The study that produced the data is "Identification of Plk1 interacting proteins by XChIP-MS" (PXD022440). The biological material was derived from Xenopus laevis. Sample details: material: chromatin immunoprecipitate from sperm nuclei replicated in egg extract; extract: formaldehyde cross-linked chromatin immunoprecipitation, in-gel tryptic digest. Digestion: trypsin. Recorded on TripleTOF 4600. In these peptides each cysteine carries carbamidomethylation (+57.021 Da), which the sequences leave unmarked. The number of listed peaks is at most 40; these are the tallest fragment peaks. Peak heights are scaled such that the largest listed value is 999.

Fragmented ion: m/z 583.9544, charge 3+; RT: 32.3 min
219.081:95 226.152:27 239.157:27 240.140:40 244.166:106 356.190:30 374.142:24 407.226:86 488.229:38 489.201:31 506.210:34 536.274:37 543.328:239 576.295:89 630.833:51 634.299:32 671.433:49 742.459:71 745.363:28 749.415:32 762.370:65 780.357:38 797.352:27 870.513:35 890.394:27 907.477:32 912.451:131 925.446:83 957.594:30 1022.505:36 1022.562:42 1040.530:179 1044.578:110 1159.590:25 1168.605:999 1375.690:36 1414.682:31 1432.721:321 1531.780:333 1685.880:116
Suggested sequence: AM(ox)VGDTDSSQAKPGTIR [99%]
Modified residues: oxidation on M2; Theoretical neutral mass: 1748.8363 Da; Mass error: +2.9 ppm; Matched intensity: 36%; Bond coverage: 9 of 16; Measured neutral mass: 1748.841 Da; Residues whose order the peaks leave open: A1-M2, T6-D7, P13-R17
Annotated peaks:
m/z 1531.780: y15
m/z 1432.721: y14
m/z 543.328: y5
m/z 1044.578: y10
m/z 219.081: b2
m/z 742.459: y7
m/z 630.833: y12^2
m/z 671.433: y6
m/z 1375.690: y13
m/z 870.513: y8
m/z 1414.682: y14-18
Another precursor seems to contribute: KQYNVEYPK (2+, m/z 584.81): y2 244.166, y4 536.274, y7 912.451, b7 925.446, b8 1022.505